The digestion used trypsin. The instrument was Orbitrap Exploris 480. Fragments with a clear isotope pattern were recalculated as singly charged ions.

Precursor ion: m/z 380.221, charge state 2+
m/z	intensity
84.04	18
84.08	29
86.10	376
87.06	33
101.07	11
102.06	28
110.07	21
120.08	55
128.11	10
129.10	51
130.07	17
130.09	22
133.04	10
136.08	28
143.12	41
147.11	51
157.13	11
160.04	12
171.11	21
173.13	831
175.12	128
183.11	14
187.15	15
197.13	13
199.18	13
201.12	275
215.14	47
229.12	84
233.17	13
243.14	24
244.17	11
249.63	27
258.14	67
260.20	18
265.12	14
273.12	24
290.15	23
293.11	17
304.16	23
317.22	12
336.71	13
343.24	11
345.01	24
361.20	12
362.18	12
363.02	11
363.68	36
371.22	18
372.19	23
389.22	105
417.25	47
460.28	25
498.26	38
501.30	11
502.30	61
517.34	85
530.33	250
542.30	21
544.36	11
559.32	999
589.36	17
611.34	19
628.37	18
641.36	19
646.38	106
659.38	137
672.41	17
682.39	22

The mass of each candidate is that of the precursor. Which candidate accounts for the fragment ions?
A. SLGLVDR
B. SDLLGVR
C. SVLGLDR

Best fit: A
Matches among the b and y ions: 9 for A, 3 for B and 4 for C.

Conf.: 99%
Matched peaks:
* 175.12 = y1+
* 290.15 = y2+
* 389.22 = y3+
* 502.30 = y4+
* 559.32 = y5+
* 672.41 = y6+
* 336.71 = y6++
* 201.12 = b2+
* 258.14 = b3+
* 273.12 = y2-NH3+
* 372.19 = y3-NH3+
* 542.30 = y5-NH3+
* 183.11 = b2-H2O+
* 173.13 = a2+
* 143.12 = internal LG-CO
* 171.11 = internal LG
* 86.10 = Imm-L/I